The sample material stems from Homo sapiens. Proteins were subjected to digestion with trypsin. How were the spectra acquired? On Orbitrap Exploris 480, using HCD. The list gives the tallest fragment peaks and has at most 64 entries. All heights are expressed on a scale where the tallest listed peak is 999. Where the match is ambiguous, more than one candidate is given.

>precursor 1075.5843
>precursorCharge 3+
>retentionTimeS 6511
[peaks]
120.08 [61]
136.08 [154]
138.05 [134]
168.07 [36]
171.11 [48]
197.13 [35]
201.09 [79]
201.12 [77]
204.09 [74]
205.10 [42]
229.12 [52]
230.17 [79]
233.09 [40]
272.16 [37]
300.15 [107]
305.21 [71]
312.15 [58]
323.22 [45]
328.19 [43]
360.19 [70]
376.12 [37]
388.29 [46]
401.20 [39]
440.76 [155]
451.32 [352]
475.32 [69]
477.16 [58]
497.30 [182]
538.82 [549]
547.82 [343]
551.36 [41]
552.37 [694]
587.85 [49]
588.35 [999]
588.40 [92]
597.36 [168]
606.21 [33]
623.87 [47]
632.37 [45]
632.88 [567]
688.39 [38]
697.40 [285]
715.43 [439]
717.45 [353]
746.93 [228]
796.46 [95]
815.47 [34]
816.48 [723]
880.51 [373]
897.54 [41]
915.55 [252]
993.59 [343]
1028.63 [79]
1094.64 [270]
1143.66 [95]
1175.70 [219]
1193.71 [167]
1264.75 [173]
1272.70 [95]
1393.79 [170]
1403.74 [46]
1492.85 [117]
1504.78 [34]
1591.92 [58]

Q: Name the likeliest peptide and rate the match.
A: (+304.21)-GILEYLTVAEVVETMEDLVTYTK(+304.21)
Estimated confidence: near certain, 99%

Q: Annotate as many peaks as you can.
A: 136.08 Imm-Y, 171.11 int(VA), 201.09 int(AE), 201.12 int(TV), 205.10 int(TM-CO), 229.12 int(EV), 233.09 int(TM), 272.16 int(TVA), 300.15 int(VAE), 305.21 intact tag, 328.19 int(EVV), 376.12 int(MED), 401.20 int(TVAE), 451.32 y1, 475.32 b2, 477.16 int(TMED), 552.37 y2, 588.40 b3, 715.43 y3, 717.45 b4, 816.48 y4, 880.51 b5, 897.54 y5-H2O, 915.55 y5, 993.59 b6, 1028.63 y6, 1094.64 b7, 1143.66 y7, 1175.70 b8-H2O, 1193.71 b8, 1264.75 b9, 1272.70 y8, 1393.79 b10, 1403.74 y9, 1492.85 b11, 1504.78 y10, 1591.92 b12

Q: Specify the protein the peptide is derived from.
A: Vinculin (VCL, P18206), residues 140 to 162.